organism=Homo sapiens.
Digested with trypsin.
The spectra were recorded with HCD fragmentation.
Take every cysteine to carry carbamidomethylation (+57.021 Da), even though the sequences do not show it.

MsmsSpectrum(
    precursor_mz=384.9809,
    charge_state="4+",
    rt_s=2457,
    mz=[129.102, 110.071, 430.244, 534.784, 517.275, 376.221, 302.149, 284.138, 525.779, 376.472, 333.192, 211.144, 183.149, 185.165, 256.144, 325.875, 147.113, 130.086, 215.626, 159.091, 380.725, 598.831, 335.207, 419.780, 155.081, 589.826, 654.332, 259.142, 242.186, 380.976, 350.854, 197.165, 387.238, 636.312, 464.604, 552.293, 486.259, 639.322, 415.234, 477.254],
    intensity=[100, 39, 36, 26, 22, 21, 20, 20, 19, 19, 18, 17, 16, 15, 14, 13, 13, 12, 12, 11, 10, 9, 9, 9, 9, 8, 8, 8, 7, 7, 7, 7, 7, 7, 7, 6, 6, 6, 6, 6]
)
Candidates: {"KVIKPGFIHSPWK": "firm, 99%"}
Mods: none | Molecular formula: C76H117N19O15 | Explained intensity: 78% | Bonds covered: 8 of 12 | From protein: F-box/WD repeat-containing protein 7 (FBXW7, Q969H0)
Fragment matches:
y1-H2O	129.102
immonium H	110.071
y3	430.244
y9²⁺	534.784
y4	517.275
PGF internal	302.149
PW internal	284.138
y9-H2O²⁺	525.779
y2	333.192
b2-NH3	211.144
PW-CO internal	256.144
y1	147.113
y1-NH3	130.086
y3²⁺	215.626
immonium W	159.091
parent-NH3⁴⁺	380.725
y10²⁺	598.831
PG internal	155.081
y10-H2O²⁺	589.826
y5	654.332
y4²⁺	259.142
IK internal	242.186
parent-NH3⁴⁺ isotope	380.976
PGFIH internal	552.293
y8²⁺	486.259
PGFIHS internal	639.322
PGFI internal	415.234
y8-H2O²⁺	477.254